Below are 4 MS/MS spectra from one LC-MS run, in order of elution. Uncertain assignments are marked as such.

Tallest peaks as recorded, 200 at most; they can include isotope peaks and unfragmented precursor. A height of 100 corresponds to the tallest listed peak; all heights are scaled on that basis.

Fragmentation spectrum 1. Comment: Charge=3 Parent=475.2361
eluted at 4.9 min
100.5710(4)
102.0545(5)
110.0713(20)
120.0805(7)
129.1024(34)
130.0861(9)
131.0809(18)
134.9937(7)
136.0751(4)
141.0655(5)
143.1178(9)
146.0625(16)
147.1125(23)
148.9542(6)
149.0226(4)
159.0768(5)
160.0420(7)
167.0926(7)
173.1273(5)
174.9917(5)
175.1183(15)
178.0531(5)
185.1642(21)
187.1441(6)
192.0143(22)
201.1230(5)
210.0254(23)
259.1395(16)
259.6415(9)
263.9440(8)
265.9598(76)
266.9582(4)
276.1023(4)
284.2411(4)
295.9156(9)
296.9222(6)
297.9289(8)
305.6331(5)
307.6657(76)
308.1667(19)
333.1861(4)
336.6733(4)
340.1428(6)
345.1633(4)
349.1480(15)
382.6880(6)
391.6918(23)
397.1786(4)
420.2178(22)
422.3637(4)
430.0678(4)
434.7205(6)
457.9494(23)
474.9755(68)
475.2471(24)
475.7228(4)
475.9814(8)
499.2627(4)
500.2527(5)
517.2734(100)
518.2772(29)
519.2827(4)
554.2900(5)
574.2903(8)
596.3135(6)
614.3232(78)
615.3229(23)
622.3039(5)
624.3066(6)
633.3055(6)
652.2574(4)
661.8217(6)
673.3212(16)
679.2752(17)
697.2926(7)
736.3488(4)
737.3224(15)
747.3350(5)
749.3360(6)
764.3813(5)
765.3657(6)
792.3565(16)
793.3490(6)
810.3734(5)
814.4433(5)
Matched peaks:
- 517.2734: y5
- 614.3232: y6
- 307.6657: y6(2+)
- 518.2772: y5+i
- 615.3229: y6+i
- 420.2178: y4
- 110.0713: imm(H)
- 308.1667: y6(2+)+i
- 131.0809: a2
- 679.2752: b6-H2O
- 259.1395: y5(2+)
- 792.3565: b7-H2O
- 175.1183: y1
- 349.1480: b6(2+)
- 259.6415: y5(2+)+i
- 697.2926: b6
- 624.3066: y11-H2O(2+)
- 793.3490: b7-NH3
- 633.3055: y11(2+)
- 596.3135: y6-H2O
- 340.1428: b6-H2O(2+)
- 661.8217: y12(2+)
- 159.0768: b2
- 305.6331: b5(2+)
- 173.1273: int. SL-CO
- 141.0655: b2-H2O
- 814.4433: y8
- 500.2527: y5-NH3
- 102.0545: imm(E)
- 810.3734: b7
- 201.1230: int. SL
- 499.2627: y5-H2O
- 519.2827: y5+2i
- 397.1786: b7-NH3(2+)
- 333.1861: y3
Assignment: TGQEH(+57.02)SLPPSGTR (confidence 40%) / TGQE(+57.02)HSLPPSGTR (confidence 30%)
These differ only in where the modification sits.

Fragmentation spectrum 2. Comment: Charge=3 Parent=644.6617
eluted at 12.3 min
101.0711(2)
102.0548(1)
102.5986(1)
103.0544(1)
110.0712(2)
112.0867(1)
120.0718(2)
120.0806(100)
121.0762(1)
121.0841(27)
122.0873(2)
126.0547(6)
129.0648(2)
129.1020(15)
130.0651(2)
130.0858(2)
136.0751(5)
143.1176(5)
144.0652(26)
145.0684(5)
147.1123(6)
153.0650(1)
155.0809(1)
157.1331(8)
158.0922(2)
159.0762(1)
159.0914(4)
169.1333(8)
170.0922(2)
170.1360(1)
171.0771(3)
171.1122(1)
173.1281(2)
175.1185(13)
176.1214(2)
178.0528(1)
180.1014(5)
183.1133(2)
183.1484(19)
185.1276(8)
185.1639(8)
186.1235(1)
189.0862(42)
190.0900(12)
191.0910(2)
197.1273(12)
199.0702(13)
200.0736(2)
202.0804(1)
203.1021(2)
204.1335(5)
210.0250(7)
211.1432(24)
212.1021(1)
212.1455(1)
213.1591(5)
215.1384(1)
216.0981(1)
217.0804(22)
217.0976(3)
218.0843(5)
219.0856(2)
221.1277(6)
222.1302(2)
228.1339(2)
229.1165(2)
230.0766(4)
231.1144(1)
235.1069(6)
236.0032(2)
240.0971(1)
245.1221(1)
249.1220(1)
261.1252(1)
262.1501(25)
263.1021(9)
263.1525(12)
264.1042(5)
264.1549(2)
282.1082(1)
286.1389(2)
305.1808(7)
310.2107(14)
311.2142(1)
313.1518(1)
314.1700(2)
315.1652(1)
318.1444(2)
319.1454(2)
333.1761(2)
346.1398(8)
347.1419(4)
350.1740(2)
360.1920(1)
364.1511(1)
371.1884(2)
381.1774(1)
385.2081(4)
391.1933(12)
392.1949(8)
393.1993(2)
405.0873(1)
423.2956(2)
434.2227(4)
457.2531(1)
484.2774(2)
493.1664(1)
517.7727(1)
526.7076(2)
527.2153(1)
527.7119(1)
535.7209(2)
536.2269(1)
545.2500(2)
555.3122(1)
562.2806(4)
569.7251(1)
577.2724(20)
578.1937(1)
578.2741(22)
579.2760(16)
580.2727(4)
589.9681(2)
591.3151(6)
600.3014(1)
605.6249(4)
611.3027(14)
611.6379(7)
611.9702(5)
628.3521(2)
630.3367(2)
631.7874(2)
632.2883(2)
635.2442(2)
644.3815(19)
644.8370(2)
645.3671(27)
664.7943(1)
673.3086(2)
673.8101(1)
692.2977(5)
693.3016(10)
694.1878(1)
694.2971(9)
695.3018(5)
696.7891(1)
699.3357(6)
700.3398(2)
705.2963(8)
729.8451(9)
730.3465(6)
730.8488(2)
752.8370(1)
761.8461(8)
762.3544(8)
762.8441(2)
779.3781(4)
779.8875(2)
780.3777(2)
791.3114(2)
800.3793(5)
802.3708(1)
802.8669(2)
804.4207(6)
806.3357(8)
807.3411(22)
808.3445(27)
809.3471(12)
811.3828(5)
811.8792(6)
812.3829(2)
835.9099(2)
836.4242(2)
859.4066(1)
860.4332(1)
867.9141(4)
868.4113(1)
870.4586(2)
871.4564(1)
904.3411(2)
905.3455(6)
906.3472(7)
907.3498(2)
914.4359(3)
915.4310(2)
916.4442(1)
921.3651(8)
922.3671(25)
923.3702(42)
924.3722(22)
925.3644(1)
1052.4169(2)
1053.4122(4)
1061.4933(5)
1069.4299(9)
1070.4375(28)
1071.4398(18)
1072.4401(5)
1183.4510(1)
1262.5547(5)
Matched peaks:
- 120.0806: imm(F)
- 121.0841: imm(F)+i
- 129.1020: y1-H2O
- 310.2107: b3
- 611.3027: y16(3+)
- 197.1273: b2
- 729.8451: y13-CH4SO(2+)
- 761.8461: y13(2+)
- 169.1333: a2
- 705.2963: y12(2+)
- 762.3544: y13(2+)+i
- 305.1808: y3
- 611.6379: y16(3+)+i
- 147.1123: y1
- 730.3465: y13-CH4SO(2+)+i
- 811.8792: y14(2+)+i
- 699.3357: y6
- 204.1335: y2
- 611.9702: y16(3+)+2i
- 1061.4933: y9
- 811.3828: y14(2+)
- 800.3793: y7
- 1262.5547: y11
- 867.9141: y15(2+)
- 562.2806: y5
- 779.3781: y14-CH4SO(2+)
- 434.2227: y4
- 914.4359: y8
- 122.0873: imm(F)+2i
- 130.0858: y1-NH3
- 673.3086: y12-CH4SO(2+)
- 915.4310: y8+i
- 110.0712: imm(H)
- 545.2500: y5-NH3
- 870.4586: b8
- 423.2956: int. PLVL
- 730.8488: y13-CH4SO(2+)+2i
- 700.3398: y6+i
- 350.1740: y6(2+)
- 631.7874: y11(2+)
- 802.8669: y14-NH3(2+)
- 812.3829: y14(2+)+2i
- 632.2883: y11(2+)+i
- 101.0711: imm(Q)
- 752.8370: y13-H2O(2+)
- 802.3708: y14-H2O(2+)
- 696.7891: y12-NH3(2+)
- 859.4066: y15-NH3(2+)
- 311.2142: b3+i
- 871.4564: b8+i
- 360.1920: int. VLM(+15.99)
- 673.8101: y12-CH4SO(2+)+i
- 170.1360: a2+i
- 102.0548: imm(E)
- 186.1235: y2-H2O
- 868.4113: y15(2+)+i
Assignment: VPLVLM(+15.99)NSFNTHQETGK at M+1 (confidence 99%)

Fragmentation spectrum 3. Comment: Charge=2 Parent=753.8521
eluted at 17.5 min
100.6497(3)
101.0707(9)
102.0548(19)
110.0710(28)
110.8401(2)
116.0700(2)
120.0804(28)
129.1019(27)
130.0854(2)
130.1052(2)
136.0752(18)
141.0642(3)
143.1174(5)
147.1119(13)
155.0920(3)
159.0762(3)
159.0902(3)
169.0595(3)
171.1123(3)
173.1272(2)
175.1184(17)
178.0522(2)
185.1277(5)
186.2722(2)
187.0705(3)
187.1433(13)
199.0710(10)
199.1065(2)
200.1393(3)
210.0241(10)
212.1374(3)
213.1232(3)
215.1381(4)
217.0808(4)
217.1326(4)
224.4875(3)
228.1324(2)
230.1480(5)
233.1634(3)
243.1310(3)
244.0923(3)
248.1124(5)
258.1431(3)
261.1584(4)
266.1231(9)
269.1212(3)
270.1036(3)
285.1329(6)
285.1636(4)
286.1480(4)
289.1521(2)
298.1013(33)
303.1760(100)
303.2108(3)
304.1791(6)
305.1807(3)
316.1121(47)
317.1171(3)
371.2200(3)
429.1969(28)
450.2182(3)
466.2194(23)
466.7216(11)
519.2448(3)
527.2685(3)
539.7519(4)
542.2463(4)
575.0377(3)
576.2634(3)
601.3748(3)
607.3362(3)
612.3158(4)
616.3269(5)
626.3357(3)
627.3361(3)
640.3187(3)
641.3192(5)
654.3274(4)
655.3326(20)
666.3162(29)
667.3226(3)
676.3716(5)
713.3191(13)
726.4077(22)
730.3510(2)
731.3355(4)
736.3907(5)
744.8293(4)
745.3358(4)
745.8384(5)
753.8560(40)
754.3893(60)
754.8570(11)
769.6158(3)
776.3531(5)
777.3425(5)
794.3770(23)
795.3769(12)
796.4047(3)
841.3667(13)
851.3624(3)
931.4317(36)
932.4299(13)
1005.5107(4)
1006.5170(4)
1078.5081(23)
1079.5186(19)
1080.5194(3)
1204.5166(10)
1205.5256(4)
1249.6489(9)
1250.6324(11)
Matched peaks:
- 303.1760: y2
- 316.1121: b3
- 931.4317: y7
- 298.1013: b3-H2O
- 666.3162: y5
- 429.1969: b4
- 120.0804: imm(F)
- 110.0710: imm(H)
- 1078.5081: y8
- 794.3770: y6
- 466.2194: y7(2+)
- 102.0548: imm(E)
- 1079.5186: y8+i
- 175.1184: y1
- 713.3191: b6
- 932.4299: y7+i
- 841.3667: b7
- 795.3769: y6+i
- 466.7216: y7(2+)+i
- 199.0710: int. SE-H2O
- 1204.5166: b10
- 266.1231: int. HQ
- 101.0707: imm(Q)
- 285.1329: int. FH
- 304.1791: y2+i
- 777.3425: y6-NH3
- 776.3531: y6-H2O
- 745.8384: precursor-H2O(2+)+2i
- 286.1480: y2-NH3
- 285.1636: y2-H2O
- 539.7519: y8(2+)
- 217.0808: int. SE
- 1205.5256: b10+i
- 215.1381: int. EI-CO
- 261.1584: int. IF
- 744.8293: precursor-H2O(2+)
- 745.3358: precursor-H2O(2+)+i
- 317.1171: b3+i
- 1080.5194: y8+2i
- 159.0762: a2
- 233.1634: int. IF-CO
- 576.2634: b5
- 519.2448: y4
- 187.0705: b2
- 667.3226: y5+i
- 244.0923: int. DQ
- 243.1310: int. EI
- 169.0595: b2-H2O
- 305.1807: y2+2i
Assignment: (+27.99)-ASEIFHQFTDQR (confidence 85%)

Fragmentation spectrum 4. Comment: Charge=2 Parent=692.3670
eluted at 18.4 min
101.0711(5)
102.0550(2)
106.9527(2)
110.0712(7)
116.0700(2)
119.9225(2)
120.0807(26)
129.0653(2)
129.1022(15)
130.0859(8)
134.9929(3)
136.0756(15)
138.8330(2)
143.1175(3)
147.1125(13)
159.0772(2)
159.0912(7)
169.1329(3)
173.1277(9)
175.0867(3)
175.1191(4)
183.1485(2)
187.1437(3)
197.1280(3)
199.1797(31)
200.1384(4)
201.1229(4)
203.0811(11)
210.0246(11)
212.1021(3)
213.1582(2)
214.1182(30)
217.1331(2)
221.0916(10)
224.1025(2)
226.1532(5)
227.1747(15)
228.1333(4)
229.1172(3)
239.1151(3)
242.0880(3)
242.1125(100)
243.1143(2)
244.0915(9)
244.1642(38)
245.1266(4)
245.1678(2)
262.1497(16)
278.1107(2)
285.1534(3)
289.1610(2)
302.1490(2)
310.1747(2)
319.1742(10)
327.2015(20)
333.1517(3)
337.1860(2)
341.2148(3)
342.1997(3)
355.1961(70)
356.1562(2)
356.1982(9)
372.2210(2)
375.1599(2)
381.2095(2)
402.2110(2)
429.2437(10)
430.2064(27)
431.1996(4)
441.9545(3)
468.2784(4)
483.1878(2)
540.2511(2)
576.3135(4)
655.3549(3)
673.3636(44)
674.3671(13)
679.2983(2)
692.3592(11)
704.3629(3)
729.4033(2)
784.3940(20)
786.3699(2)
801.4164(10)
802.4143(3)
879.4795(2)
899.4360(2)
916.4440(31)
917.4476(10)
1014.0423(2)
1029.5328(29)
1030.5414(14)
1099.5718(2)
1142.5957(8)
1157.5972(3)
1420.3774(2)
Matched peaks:
- 242.1125: b2
- 355.1961: b3
- 673.3636: y6
- 244.1642: y2
- 916.4440: y8
- 199.1797: int. IL-CO
- 214.1182: a2
- 1029.5328: y9
- 430.2064: int. QPFG
- 120.0807: imm(F)
- 784.3940: y7-NH3
- 327.2015: a3
- 227.1747: int. IL
- 129.1022: y1-H2O
- 1030.5414: y9+i
- 674.3671: y6+i
- 147.1125: y1
- 692.3592: precursor(2+)
- 917.4476: y8+i
- 429.2437: y4
- 801.4164: y7
- 356.1982: b3+i
- 244.0915: int. DQ
- 130.0859: y1-NH3
- 101.0711: imm(Q)
- 226.1532: y2-H2O
- 245.1266: int. PF
- 468.2784: b4
- 576.3135: y5
- 201.1229: int. LD-CO
- 229.1172: int. LD
- 342.1997: int. ILD
- 802.4143: y7+i
- 333.1517: int. FGQ
- 213.1582: int. VI
- 243.1143: b2+i
- 217.1331: int. PF-CO
- 224.1025: b2-H2O
- 245.1678: y2+i
- 337.1860: y6(2+)
- 302.1490: int. PFG
- 372.2210: y3
Assignment: (+27.99)-NVILDQPFGQPK (confidence 90%)

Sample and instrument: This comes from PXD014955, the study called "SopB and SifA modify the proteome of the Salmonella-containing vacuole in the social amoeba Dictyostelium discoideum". Species in the dataset: Dictyostelium discoideum and Salmonella enterica subsp. enterica serovar Typhimurium str. 14028S. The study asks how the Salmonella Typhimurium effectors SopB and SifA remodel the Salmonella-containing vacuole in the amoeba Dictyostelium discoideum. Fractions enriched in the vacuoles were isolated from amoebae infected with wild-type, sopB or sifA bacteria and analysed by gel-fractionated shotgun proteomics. Digestion of the proteins employed trypsin. Instrument: Q Exactive; fragmentation: HCD.